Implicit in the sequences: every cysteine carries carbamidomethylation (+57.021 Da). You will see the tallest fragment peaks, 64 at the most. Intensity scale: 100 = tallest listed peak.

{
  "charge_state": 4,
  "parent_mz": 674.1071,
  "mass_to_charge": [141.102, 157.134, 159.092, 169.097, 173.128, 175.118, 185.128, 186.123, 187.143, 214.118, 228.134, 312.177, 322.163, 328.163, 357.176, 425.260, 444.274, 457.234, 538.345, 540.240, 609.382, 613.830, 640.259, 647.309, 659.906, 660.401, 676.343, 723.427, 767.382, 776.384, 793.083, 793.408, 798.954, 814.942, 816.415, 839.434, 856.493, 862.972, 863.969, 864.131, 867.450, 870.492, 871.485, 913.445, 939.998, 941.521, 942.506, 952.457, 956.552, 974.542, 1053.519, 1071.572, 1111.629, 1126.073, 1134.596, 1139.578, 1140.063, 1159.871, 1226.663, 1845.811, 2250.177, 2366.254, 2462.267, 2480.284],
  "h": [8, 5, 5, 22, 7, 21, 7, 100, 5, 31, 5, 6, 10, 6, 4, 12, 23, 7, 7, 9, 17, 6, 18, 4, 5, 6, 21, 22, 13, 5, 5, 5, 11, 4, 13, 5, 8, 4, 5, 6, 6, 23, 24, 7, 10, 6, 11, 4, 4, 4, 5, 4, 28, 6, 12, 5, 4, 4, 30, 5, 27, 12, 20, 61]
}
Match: NVNVQNFHISWKDGLAFNALIHR (prob. 0.99)
Modifications: none
Theoretical neutral mass: 2692.3986 Da
Bonds covered: 12 of 22
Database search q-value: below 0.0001
Protein: Alpha-actinin-4 (ACTN4, O43707)
Taxon: Homo sapiens
Measured neutral mass: 2692.399 Da
Stretches of unproven order: N1-V2, V4-K12, G14-L15
Labelled peaks: {"y1 +R": 175.118, "y2 +H": 312.177, "y3 +I": 425.260, "y4 +L": 538.345, "y5 +A": 609.382, "y6 +N": 723.427, "y7 +F": 870.492, "y8 +A": 941.521, "y10 +GL": 1111.629, "y11 +D": 1226.663, "y11(2+)": 613.830, "y20": 2366.254, "y21 +N": 2480.284, "b2 +NV": 214.118, "b3 +N": 328.163, "y19-NH3": 2250.177, "y21-H2O": 2462.267, "b20-H2O(2+)": 1126.073, "a2": 186.123, "LA-CO internal": 157.134, "LA internal": 185.128, "VQ internal": 228.134, "DGLA internal": 357.176, "imm. W": 159.092}

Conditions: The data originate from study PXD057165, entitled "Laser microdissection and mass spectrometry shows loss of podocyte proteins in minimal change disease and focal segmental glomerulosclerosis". The sample derives from Homo sapiens. Sample details: material: kidney glomeruli (laser-microdissected, FFPE biopsy); clinical group: membranous nephropathy. Digest: trypsin. Run on Q Exactive.